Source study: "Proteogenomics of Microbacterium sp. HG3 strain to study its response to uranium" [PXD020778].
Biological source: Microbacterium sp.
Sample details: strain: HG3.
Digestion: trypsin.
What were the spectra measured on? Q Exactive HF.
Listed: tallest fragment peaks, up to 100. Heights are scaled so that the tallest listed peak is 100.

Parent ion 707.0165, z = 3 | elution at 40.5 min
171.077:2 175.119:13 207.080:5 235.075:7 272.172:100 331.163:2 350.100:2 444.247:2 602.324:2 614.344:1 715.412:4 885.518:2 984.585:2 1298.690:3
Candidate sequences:
* M(ox)SDEAGGDDKLVAVLSKDPR (90%)
Modifications: oxidation on M1
Chemical formula: C87H147N25O34S
Mass error: +0.6 ppm
From protein: Inorganic diphosphatase (NMQ05_02830, A0ACD4B822)
Precursor neutral mass: 2118.028 Da
Ion assignments: 175.119 y1, 272.172 y2, 602.324 y5, 715.412 y6, 885.518 y8, 984.585 y9, 235.075 b2, 350.100 b3, 171.077 b2-CH4SO, 207.080 a2, 331.163 internal SKD, 444.247 internal LSKD